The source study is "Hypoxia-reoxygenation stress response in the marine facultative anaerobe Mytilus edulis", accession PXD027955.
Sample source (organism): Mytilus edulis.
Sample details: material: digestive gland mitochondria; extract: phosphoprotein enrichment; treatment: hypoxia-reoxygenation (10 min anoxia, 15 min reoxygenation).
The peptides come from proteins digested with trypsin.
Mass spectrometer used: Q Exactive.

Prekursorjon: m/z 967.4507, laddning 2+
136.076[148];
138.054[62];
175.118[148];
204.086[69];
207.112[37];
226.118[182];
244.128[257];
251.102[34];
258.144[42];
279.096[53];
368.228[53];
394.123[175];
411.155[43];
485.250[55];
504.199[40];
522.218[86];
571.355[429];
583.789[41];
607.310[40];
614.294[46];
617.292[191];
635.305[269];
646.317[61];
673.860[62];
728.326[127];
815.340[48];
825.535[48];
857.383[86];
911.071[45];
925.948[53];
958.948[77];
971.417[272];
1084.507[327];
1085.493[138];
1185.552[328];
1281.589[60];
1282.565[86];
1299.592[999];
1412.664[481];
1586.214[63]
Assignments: 175.118 [y1+ +R], 485.250 [y3+ +YF], 614.294 [y4+ +E], 728.326 [y5+ +N], 857.383 [y6+ +E], 971.417 [y7+ +N], 1084.507 [y8+ +L], 1185.552 [y9+ +T], 1299.592 [y10+ +N], 1412.664 [y11+ +I], 279.096 [b2+ +YD], 394.123 [b3+ +D], 522.218 [b4+ +K], 635.305 [b5+ +I], 1281.589 [y10-H2O+], 1282.565 [y10-NH3+], 617.292 [b5-H2O+], 251.102 [a2+], 607.310 [a5+], 244.128 [int(DK)], 136.076 [immonium Y]
Peptide: YDDKINTLNENEYFR
Est. probability: 99%
Runners-up: none found
Molecular formula: C85H124N22O30; Precursor error: +0.8 ppm; Cleavages seen: 12 of 14; Measured neutral mass: 1932.887 Da; Order not shown by the fragments: Y1-D2, Y13-F14